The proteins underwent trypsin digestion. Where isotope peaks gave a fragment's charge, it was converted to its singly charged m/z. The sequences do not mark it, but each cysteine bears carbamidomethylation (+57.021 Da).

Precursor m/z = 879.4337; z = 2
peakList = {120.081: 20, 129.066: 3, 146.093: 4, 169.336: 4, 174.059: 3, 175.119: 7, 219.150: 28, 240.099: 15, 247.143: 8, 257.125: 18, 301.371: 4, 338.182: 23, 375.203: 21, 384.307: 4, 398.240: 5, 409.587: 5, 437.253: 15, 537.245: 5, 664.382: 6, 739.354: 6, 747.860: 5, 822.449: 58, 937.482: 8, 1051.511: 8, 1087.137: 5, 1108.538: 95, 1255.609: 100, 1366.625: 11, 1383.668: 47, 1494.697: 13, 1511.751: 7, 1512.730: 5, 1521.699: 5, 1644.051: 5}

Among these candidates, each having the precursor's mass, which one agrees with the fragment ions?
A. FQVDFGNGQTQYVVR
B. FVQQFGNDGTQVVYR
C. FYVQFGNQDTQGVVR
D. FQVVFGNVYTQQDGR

Answer: B
Matched ions (b and y): 4 for A, 13 for B, 1 for C and 3 for D.

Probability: 99%
Marked peaks:
F immonium 120.081
y1 175.119
a2 219.150
b2 247.143
QQ internal 257.125
y2 338.182
b3 375.203
y3 437.253
y5 664.382
y13-NH3++ 747.860
y7 822.449
y8 937.482
y9 1051.511
y10 1108.538
y11 1255.609
y12-NH3 1366.625
y12 1383.668
y13-NH3 1494.697
y13 1511.751